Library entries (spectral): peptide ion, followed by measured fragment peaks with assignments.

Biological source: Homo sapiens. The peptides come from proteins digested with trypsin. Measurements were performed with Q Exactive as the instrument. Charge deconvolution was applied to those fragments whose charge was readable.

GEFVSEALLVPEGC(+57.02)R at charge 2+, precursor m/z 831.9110
m=618.266 h=100 = y5
m=136.075 h=78
m=310.176 h=70
m=120.081 h=59 = F immonium
m=129.102 h=52
m=147.113 h=42
m=187.071 h=41 = b2
m=1353.534 h=37
m=717.335 h=23 = y6
m=1230.615 h=22 = y11
m=386.113 h=21
m=199.071 h=20
m=1325.558 h=19
m=334.138 h=19 = b3
m=130.086 h=19
m=822.380 h=18
m=160.015 h=16
m=1014.534 h=16 = y9
m=133.043 h=16 = C(cam) immonium
m=1148.544 h=16
m=943.485 h=16 = y8
m=822.865 h=15
m=695.312 h=15
m=607.253 h=14
m=496.233 h=14
m=515.160 h=13
m=424.144 h=13
m=868.442 h=13
m=1015.507 h=13
m=1035.466 h=12
m=1017.509 h=12
m=262.088 h=12
m=178.053 h=12
m=850.425 h=12
m=1082.428 h=11
m=175.119 h=11 = y1
m=226.082 h=11
m=119.081 h=10
m=230.151 h=10
m=346.667 h=10
m=406.165 h=9
m=254.312 h=8
Chance of being right: 0.99

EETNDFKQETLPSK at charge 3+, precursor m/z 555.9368
m=120.081 h=100 = F immonium
m=331.197 h=84 = y3
m=129.102 h=76 = y1-H2O
m=147.113 h=32 = y1
m=136.076 h=28
m=115.087 h=26
m=143.081 h=22
m=133.043 h=22
m=241.081 h=18 = b2-H2O
m=213.087 h=17
m=130.086 h=16 = y1-NH3
m=234.145 h=16 = y2
m=129.066 h=15
m=195.076 h=14
m=231.095 h=14 = a2
m=449.123 h=12
m=116.016 h=12
m=802.432 h=11 = y7
m=1407.705 h=11 = y12
m=545.329 h=11 = y5
m=424.677 h=11
m=178.064 h=11
m=1192.618 h=10 = y10
m=1077.592 h=10 = y9
m=290.149 h=9
m=919.419 h=9
m=289.096 h=9
m=167.081 h=8 = int(PS-H2O)
m=216.097 h=8 = int(TN)
m=185.091 h=8 = int(PS)
m=221.128 h=8
m=331.124 h=8 = int(TND)
m=571.202 h=7 = b5-H2O
m=342.128 h=7 = b3-H2O
m=502.227 h=7
m=465.765 h=7 = y8 2+
m=191.117 h=7
m=444.282 h=7 = y4
m=674.372 h=7 = y6
m=653.832 h=7 = y11 2+
m=313.186 h=7 = y3-H2O
m=203.102 h=7
m=695.368 h=6
m=141.102 h=6
m=391.195 h=6 = int(DFK)
m=216.134 h=6 = y2-H2O
m=176.106 h=6
m=680.274 h=6
m=658.281 h=6
m=310.176 h=6
m=1374.581 h=5
m=249.123 h=5
m=321.068 h=5
m=520.169 h=5
m=392.711 h=5 = y7-H2O 2+
m=778.368 h=5
m=233.128 h=5
m=947.417 h=5
m=244.128 h=5
m=1390.714 h=4
m=1144.486 h=4
m=341.090 h=3
m=175.118 h=3
m=520.243 h=3
Chance of being right: 0.99